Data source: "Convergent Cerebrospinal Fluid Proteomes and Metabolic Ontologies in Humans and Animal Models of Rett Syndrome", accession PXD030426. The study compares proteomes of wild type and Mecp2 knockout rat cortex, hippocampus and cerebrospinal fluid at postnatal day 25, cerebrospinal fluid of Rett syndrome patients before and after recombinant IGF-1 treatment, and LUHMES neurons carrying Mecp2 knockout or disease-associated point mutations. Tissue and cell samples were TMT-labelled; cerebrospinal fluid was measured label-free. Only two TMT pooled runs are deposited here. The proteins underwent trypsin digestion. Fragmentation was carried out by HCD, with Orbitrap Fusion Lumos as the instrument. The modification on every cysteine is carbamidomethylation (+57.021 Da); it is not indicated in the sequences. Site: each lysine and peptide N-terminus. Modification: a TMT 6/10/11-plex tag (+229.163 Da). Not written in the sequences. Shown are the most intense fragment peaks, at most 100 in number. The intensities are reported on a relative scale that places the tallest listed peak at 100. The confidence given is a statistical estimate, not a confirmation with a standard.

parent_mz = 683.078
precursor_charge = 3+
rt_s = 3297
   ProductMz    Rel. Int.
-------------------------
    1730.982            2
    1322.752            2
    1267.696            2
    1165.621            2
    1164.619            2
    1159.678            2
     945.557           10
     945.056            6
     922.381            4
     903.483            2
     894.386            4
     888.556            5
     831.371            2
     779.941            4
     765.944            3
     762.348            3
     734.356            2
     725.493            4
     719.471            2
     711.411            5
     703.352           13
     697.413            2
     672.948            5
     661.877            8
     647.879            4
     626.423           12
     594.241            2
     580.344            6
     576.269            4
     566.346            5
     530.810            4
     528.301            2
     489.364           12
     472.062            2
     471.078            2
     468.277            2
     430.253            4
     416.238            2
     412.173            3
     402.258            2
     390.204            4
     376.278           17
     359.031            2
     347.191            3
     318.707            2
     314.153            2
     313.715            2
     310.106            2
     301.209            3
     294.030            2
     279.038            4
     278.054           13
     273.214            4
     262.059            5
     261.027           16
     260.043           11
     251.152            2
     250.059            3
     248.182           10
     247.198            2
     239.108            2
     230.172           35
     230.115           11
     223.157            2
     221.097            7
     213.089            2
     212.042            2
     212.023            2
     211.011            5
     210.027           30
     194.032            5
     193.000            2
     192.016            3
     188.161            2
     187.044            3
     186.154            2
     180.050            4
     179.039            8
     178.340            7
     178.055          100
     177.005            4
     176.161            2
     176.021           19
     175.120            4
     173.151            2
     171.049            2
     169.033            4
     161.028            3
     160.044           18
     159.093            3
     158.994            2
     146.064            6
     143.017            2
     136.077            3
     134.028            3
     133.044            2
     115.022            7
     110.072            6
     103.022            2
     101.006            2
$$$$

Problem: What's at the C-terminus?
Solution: Lysine, written K.

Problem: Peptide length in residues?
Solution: The peptide has 12 residues.

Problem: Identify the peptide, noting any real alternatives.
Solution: AETGDKVYVHLK, 99%

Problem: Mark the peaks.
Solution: imm H = 110.072, imm Y = 136.077, tag ion = 230.172, a1 = 273.214, b1 = 301.209, y3²⁺ = 313.715, y1 = 376.278, a2 = 402.258, b2 = 430.253, y2 = 489.364, b6²⁺ = 530.810, b7²⁺ = 580.344, y3 = 626.423, b8²⁺ = 661.877, y7²⁺ = 672.948, b5 = 703.352, b9²⁺ = 711.411, int(KVYV) = 719.471, y4 = 725.493, b10²⁺ = 779.941, y5 = 888.556, b7 = 1159.678, b8 = 1322.752

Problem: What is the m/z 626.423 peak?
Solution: The signal at m/z 626.423 corresponds to y3, namely the last 3 residues (HLK), charge 1+.

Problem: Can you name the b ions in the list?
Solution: b1, b2, b5, b6, b7, b8, b9 and b10.